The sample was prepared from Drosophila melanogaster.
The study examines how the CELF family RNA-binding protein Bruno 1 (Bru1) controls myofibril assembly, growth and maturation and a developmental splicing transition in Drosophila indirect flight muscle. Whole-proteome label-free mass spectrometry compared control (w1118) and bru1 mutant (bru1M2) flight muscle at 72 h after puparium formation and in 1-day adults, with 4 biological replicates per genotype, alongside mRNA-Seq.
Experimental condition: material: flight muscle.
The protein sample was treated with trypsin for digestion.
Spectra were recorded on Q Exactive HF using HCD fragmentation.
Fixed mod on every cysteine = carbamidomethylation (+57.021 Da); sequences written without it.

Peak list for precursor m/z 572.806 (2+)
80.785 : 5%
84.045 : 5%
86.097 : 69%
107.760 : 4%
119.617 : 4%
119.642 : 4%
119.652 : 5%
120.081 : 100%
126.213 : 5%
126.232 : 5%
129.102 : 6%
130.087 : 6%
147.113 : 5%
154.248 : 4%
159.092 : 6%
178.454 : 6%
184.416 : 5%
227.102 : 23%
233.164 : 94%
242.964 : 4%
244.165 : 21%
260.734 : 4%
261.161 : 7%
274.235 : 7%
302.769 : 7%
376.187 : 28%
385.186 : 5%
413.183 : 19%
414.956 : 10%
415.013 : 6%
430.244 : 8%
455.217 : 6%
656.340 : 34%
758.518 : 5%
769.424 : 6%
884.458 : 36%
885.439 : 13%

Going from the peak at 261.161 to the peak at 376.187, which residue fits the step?
Delta = 115.026; match: aspartate (D) (residue mass 115.027).

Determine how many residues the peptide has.
Peptide length = 9 residues.

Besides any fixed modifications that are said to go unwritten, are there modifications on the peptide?
No, none to report.

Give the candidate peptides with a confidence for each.
FIDLPEWPK 0.99

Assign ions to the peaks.
imm(E-H2O) = 84.045, imm(L/I) = 86.097, imm(F) = 120.081, y1-H2O = 129.102, y1-NH3 = 130.087, y1 = 147.113, imm(W) = 159.092, internal-PE = 227.102, a2 = 233.164, y2 = 244.165, b2 = 261.161, b3 = 376.187, internal-PEW = 413.183, y3 = 430.244, internal-DLPE = 455.217, y5 = 656.340, y6 = 769.424, y7 = 884.458

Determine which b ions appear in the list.
b2 and b3.

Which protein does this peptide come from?
Carboxylic ester hydrolase (alpha-Est7, Q9VIB5), residues 548 to 556.

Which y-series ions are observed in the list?
y1, y2, y3, y5, y6 and y7.